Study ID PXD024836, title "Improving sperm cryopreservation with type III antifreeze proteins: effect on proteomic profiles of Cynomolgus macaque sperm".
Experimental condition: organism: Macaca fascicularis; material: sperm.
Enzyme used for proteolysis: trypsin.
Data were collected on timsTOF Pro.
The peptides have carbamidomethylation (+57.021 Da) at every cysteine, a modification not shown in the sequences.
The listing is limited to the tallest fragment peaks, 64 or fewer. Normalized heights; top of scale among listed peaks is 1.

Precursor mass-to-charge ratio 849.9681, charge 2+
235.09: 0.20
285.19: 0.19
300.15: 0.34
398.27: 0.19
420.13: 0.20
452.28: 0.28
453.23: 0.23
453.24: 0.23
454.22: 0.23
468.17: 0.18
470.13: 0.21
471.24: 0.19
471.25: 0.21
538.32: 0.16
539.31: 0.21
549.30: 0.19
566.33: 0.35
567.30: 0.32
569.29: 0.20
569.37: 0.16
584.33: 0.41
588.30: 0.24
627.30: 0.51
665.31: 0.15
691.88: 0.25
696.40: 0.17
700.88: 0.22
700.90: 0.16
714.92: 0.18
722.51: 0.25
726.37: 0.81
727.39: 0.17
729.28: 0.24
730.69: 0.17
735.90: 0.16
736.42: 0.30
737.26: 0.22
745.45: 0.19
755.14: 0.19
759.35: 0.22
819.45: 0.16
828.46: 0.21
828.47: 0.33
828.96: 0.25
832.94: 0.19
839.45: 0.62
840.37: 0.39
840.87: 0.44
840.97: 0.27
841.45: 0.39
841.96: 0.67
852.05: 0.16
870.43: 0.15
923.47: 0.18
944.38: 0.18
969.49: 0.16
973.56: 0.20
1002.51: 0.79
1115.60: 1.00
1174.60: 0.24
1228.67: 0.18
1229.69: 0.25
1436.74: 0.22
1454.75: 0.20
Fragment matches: 300.15 is b3 | 453.24 is b4-18 | 454.22 is b4-17 | 471.25 is b4 | 549.30 is y9-18^2 | 566.33 is b5-18 | 567.30 is b5-17 | 584.33 is b5 | 627.30 is y5 | 691.88 is y11-17^2 | 726.37 is y6 | 727.39 is b12^2 | 735.90 is y12^2 | 839.45 is y7 | 840.97 is precursor-18^2 | 841.45 is precursor-17^2 | 841.96 is precursor-17^2+i | 973.56 is b8 | 1002.51 is y8 | 1115.60 is y9 | 1228.67 is y10 | 1436.74 is b12-17
Best candidate: EVAK(carb)IIYIVHDEVK
ID confidence: 0.90
PTMs: carbamylation on K4
Elemental formula: C78H127N19O23
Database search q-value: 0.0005
Neutral mass: 1697.922 Da
Order taken from the database: E1-V2, H10-E12, V13-K14